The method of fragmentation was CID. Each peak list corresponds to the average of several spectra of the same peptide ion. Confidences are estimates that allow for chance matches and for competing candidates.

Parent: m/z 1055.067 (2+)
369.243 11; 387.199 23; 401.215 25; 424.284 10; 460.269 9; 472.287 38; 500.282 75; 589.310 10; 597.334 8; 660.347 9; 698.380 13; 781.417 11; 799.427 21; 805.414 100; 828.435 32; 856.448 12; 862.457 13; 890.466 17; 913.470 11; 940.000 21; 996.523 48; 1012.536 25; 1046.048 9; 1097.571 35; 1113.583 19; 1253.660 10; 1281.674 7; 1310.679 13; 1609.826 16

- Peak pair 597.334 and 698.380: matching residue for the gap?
  With a residue mass of 101.048, threonine (T) matches the gap of 101.046.

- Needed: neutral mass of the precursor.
  2108.119 Da, which is the difference m/z − 1.00728 multiplied by 2.

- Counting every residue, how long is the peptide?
  22 amino acid residues.

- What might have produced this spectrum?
  VMVGLPTTGGVTPAPAAEAELK
Conf.: 0.99

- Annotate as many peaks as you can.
  460.269	y4
589.310	y5
660.347	y6
828.435	y8
996.523	y10
1097.571	y11
1253.660	y13
1310.679	y14
1609.826	y17
805.414	y17²⁺
890.466	y19²⁺
940.000	y20²⁺
387.199	b4
500.282	b5
597.334	b6
698.380	b7
799.427	b8
856.448	b9
913.470	b10
1012.536	b11
1113.583	b12
1281.674	b14
781.417	b8-H2O
472.287	a5
1046.048	prec-H2O²⁺
401.215	internal MVGL

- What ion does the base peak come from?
  Ion y17²⁺ is the peak at m/z 805.414: the last 17 residues (PTTGGVTPAPAAEAELK), charge 2+.